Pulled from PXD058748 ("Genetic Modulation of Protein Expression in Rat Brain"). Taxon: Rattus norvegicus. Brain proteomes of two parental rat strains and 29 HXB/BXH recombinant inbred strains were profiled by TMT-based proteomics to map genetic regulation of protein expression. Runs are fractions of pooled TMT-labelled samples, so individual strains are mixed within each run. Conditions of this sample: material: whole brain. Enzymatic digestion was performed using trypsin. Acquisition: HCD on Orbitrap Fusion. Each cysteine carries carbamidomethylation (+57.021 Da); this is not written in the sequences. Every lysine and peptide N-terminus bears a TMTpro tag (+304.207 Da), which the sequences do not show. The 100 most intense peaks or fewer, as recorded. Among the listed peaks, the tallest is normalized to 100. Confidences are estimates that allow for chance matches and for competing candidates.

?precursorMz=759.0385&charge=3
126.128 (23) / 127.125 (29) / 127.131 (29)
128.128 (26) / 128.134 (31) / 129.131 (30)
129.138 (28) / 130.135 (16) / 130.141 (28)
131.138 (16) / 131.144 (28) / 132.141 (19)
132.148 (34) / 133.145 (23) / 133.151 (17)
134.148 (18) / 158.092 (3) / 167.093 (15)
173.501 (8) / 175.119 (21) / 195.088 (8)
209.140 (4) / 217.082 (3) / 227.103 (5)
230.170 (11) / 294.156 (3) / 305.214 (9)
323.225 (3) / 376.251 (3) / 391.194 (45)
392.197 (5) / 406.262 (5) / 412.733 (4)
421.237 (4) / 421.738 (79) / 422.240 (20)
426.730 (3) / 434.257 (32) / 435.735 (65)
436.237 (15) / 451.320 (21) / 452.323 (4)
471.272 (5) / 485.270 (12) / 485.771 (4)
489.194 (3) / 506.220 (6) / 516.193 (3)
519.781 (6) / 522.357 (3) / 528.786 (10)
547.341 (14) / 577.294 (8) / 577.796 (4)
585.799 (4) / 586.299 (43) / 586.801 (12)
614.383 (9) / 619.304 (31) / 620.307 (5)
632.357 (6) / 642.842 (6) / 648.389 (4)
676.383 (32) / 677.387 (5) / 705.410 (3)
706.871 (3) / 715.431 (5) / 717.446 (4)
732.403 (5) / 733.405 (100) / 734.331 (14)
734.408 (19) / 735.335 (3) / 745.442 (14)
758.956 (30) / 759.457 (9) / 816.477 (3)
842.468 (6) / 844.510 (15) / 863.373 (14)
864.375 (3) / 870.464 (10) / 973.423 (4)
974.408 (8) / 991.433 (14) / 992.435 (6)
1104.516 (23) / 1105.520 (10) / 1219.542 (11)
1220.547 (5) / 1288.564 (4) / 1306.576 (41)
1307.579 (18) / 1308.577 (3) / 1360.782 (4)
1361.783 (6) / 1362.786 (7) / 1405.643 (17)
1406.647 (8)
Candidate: ELEGHVSDLQEDLDSER, probability 99%
Mods: only the fixed ones
Molecular formula: C88[13C]7H152N24[15N]2O38
Bond coverage: 15 of 16
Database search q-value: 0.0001
Source protein: Myosin heavy chain 11 (Myh11, A0A8I5ZNN9)
Precursor neutral mass: 2274.094 Da
Order not fixed by the main ion series: S15-E16
Interpreted peaks:
  126.128 reporter ion
  127.125 reporter ion
  127.131 reporter ion
  128.128 reporter ion
  128.134 reporter ion
  129.131 reporter ion
  129.138 reporter ion
  130.135 reporter ion
  130.141 reporter ion
  131.138 reporter ion
  131.144 reporter ion
  132.141 reporter ion
  132.148 reporter ion
  133.145 reporter ion
  133.151 reporter ion
  134.148 reporter ion
  158.092 y_1-NH3
  167.093 int GH-CO
  175.119 y_1
  195.088 int GH
  217.082 int SE
  294.156 int GHV
  305.214 tag ion
  391.194 y_3
  392.197 y_3 M+1
  406.262 a_1
  426.730 b_5-H2O^2+
  434.257 b_1
  435.735 b_5^2+
  436.237 b_5^2+ M+1
  485.270 b_6^2+
  485.771 b_6^2+ M+1
  489.194 y_4-NH3
  506.220 y_4
  519.781 b_7-H2O^2+
  528.786 b_7^2+
  547.341 b_2
  577.294 b_8-H2O^2+
  577.796 b_8-H2O^2+ M+1
  586.299 b_8^2+
  586.801 b_8^2+ M+1
  619.304 y_5
  620.307 y_5 M+1
  642.842 b_9^2+
  648.389 a_3
  676.383 b_3
  677.387 b_3 M+1
  705.410 a_4
  706.871 b_10^2+
  733.405 b_4
  734.331 y_6
  734.408 b_4 M+1
  735.335 y_6 M+1
  842.468 a_5
  863.373 y_7
  864.375 y_7 M+1
  870.464 b_5
  973.423 y_8-H2O
  974.408 y_8-NH3
  991.433 y_8
  992.435 y_8 M+1
  1104.516 y_9
  1105.520 y_9 M+1
  1219.542 y_10
  1220.547 y_10 M+1
  1288.564 y_11-H2O
  1306.576 y_11
  1307.579 y_11 M+1
  1308.577 y_11 M+2
  1405.643 y_12
  1406.647 y_12 M+1